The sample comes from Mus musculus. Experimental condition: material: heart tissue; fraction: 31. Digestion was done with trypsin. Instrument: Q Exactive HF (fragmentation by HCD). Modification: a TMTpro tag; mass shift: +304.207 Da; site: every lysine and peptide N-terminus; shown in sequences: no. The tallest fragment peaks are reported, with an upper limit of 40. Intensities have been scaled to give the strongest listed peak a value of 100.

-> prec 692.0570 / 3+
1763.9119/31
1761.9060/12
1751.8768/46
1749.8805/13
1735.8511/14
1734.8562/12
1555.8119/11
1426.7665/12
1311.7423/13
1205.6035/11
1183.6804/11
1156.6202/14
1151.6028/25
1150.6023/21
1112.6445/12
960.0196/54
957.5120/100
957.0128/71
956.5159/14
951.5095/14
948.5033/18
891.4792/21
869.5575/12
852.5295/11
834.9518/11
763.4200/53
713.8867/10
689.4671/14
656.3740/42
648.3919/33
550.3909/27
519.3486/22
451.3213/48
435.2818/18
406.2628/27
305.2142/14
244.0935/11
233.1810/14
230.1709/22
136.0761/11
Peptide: TLEDQANEYRVK
Probability: 99%
Modifications: only the fixed ones
Chemical formula: C78[13C]14H150N20[15N]4O29
Mass error: +6.7 ppm
Backbone bonds with an ion: 9 of 11
From protein: Myosin-6 (Myh6, Q02566)
Species: Mus musculus
Order not fixed by the main ion series: N7-E8, Y9-R10
Labelled peaks:
1763.9119/31 ?
1761.9060/12 ?
1751.8768/46 ?
1749.8805/13 ?
1735.8511/14 ?
1734.8562/12 ?
1555.8119/11 y10
1426.7665/12 y9
1311.7423/13 y8
1205.6035/11 b8
1183.6804/11 y7
1156.6202/14 ?
1151.6028/25 ?
1150.6023/21 ?
1112.6445/12 y6
960.0196/54 ?
957.5120/100 ?
957.0128/71 ?
956.5159/14 ?
951.5095/14 ?
948.5033/18 ?
891.4792/21 b5
869.5575/12 y4
852.5295/11 y4-NH3
834.9518/11 y11++
763.4200/53 b4
713.8867/10 y9++
689.4671/14 y3-NH3
656.3740/42 y8++
648.3919/33 b3
550.3909/27 y2
519.3486/22 b2
451.3213/48 y1
435.2818/18 y4++
406.2628/27 b1
305.2142/14 intact tag
244.0935/11 internal DQ
233.1810/14 ?
230.1709/22 ?
136.0761/11 Imm-Y